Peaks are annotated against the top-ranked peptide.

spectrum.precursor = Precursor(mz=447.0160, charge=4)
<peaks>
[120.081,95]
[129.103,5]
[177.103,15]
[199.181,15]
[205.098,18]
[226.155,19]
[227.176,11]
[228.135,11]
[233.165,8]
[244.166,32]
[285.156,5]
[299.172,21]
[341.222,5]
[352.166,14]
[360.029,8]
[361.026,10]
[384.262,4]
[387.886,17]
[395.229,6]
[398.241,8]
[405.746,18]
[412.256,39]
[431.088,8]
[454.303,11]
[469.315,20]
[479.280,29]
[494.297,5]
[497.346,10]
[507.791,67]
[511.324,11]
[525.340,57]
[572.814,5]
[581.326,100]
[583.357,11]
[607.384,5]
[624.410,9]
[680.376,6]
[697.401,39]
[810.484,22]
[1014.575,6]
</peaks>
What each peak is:
244.166	y2+
469.315	y4+
583.357	y5+
697.401	y6+
810.484	y7+
405.746	y7++
479.280	y8++
1014.575	y9+
507.791	y9++
581.326	y10++
387.886	y10+++
227.176	b2+
454.303	b4+
525.340	b5+
624.410	b6+
129.103	y1-H2O+
226.155	y2-H2O+
680.376	y6-NH3+
572.814	y10-NH3++
607.384	b6-NH3+
199.181	a2+
497.346	a5+
177.103	int(FG-CO)
205.098	int(FG)
228.135	int(LN)
285.156	int(NAV)
299.172	int(LNA)
341.222	int(ILN)
352.166	int(FGF)
398.241	int(LNAV)
412.256	int(ILNA)
120.081	imm(F)
Candidate peptides:
* IILNAVFGFINNPKPK (99%)
Molecular formula: C86H137N21O20; Calculated monoisotopic mass: 1784.0349 Da; Precursor error: +0.0 ppm; Intensity explained: 92%; Cleavages seen: 11 of 15; Precursor neutral mass: 1784.035 Da; Stretches of unproven order: L3-N4, P13-K14, P15-K16

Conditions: Species of origin: Homo sapiens. Cleavage enzyme: trypsin. Fragmented using HCD.